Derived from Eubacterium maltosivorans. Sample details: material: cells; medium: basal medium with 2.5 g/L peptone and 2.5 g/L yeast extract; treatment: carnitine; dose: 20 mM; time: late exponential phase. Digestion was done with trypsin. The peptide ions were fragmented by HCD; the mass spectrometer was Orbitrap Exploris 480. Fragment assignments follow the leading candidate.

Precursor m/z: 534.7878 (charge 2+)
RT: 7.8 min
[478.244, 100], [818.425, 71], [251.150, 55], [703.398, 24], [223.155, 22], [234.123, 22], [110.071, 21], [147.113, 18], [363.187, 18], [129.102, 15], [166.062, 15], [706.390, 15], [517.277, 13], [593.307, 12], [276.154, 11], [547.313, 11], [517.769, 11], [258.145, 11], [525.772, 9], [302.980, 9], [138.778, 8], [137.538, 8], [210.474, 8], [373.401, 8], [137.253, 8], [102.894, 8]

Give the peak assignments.
Imm-H (110.07), y1-H2O (129.10), y1 (147.11), a2 (223.16), b2 (251.15), y2-H2O (258.15), y2 (276.15), y3 (363.19), y9++ (478.24), y5 (547.31), b6 (593.31), y7 (703.40), b7 (706.39), y8 (818.43)

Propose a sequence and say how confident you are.
LHDGVAISEK - 99%

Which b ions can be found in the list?
b2, b6 and b7.